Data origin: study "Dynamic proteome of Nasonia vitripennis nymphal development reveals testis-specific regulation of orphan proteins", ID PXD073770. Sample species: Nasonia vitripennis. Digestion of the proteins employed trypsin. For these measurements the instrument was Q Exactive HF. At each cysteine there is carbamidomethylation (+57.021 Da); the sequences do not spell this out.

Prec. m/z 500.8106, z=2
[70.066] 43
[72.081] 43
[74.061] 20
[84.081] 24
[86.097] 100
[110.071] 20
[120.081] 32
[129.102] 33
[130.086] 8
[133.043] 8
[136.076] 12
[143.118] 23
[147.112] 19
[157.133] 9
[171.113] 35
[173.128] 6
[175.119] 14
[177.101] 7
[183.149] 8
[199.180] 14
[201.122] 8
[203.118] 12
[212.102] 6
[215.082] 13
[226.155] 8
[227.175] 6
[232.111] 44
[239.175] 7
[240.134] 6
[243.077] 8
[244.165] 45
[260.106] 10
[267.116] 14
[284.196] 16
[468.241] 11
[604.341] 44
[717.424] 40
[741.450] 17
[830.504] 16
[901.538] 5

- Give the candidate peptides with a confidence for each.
  VAILSQTIR [0.99]

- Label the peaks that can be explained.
  72.08 imm V; 74.06 imm T; 86.10 imm L/I; 143.12 a2; 171.11 b2; 173.13 internal LS-CO; 175.12 y1; 199.18 internal IL-CO; 201.12 internal LS; 227.18 internal IL; 284.20 b3; 604.34 y5; 717.42 y6; 830.50 y7; 901.54 y8

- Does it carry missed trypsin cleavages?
  None were missed.

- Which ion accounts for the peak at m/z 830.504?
  The peak at m/z 830.504 is assigned to y7, which represents the last 7 residues (ILSQTIR), charge 1+.